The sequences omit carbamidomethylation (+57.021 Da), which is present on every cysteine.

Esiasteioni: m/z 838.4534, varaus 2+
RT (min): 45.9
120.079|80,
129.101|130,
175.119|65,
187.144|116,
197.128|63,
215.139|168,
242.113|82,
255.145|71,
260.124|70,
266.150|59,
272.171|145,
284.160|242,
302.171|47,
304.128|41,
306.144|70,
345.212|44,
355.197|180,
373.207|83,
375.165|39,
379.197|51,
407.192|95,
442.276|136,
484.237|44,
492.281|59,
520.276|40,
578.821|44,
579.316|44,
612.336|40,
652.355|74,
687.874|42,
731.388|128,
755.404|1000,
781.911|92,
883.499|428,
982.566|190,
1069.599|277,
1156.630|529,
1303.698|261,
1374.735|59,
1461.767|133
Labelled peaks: 755.404: y7 | 1156.630: y11 | 883.499: y8 | 1069.599: y10 | 1303.698: y12 | 284.160: b3-18 | 982.566: y9 | 355.197: b4-18 | 215.139: b2 | 272.171: y2 | 442.276: y4 | 1461.767: y14 | 731.388: y14^2 | 187.144: a2 | 407.192: int TSAF | 781.911: y15^2 | 373.207: b4 | 242.113: int TSA-18 | 120.079: F immonium | 652.355: y12^2 | 255.145: y2-17 | 306.144: int SAF | 260.124: int TSA | 175.119: y1 | 197.128: b2-18 | 492.281: a5 | 1374.735: y13 | 302.171: b3 | 578.821: y11^2 | 484.237: int PSEAV | 345.212: a4 | 687.874: y13^2 | 520.276: b5
Putative peptide: ITSAFSSVKPSEAVPR
Match confidence: confident, 99%
Theoretical neutral mass: 1674.8941 Da | Intensity explained: 93% | Source protein: Junctional cadherin 5-associated protein (JCAD, Q9P266) | Taxon: Homo sapiens | Neutral mass: 1674.892 Da | Order taken from the database: P10-E12, A13-V14

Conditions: This sample is of Homo sapiens origin. Experimental condition: clinical group: histologically normal; time: adult; material: testis; extract: basic reversed-phase peptide fractionation; method: basic reversed-phase fractionation, LTQ Orbitrap Elite; fraction: 18. Enzyme: trypsin. Fragmentation method: HCD.